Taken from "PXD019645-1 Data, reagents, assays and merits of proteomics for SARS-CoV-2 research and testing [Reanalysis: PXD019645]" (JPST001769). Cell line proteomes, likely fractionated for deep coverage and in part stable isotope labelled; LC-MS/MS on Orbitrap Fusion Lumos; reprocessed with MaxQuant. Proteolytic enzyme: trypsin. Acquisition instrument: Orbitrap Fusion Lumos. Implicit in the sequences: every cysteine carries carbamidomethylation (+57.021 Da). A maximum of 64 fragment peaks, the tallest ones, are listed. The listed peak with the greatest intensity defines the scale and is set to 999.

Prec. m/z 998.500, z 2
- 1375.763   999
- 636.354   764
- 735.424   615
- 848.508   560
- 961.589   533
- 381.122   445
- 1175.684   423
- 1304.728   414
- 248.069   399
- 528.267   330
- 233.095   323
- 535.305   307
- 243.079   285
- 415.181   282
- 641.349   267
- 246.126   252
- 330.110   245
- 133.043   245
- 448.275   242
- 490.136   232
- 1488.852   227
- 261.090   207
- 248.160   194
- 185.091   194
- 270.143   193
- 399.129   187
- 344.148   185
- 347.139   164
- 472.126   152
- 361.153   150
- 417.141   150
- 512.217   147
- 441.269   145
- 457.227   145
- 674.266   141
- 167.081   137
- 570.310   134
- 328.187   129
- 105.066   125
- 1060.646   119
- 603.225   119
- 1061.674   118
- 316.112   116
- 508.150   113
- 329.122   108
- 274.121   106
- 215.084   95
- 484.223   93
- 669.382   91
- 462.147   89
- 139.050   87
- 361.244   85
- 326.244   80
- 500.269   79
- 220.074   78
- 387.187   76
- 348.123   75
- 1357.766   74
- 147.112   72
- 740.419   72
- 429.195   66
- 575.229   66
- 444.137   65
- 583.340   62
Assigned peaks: 133.04 imm. C(cam), 147.11 y1, 220.07 int SC-CO, 233.10 a2, 243.08 b2-H2O, 246.13 int CI-CO, 248.07 int SC, 248.16 y2, 261.09 b2, 274.12 int CI, 316.11 int AED, 326.24 int VII, 328.19 int DVI, 330.11 b3-H2O, 348.12 b3, 361.15 int SCI, 361.24 y3, 415.18 int AEDV, 429.20 int IAED, 441.27 int DVII, 448.28 y4, 457.23 int EDVI, 490.14 b4-H2O, 508.15 b4, 535.31 y5, 603.23 b5-H2O, 636.35 y6, 674.27 b6-H2O, 735.42 y7, 848.51 y8, 961.59 y9, 1175.68 y11, 1304.73 y12, 1357.77 y13-H2O, 1375.76 y13, 1488.85 y14
Peptide: EMSCIAEDVIIVTSSLTK [almost certain, 99%]
Molecular formula: C84H146N20O31S2; Calculated monoisotopic mass: 1994.9904 Da; Cleavages seen: 15 of 17; Neutral mass: 1994.985 Da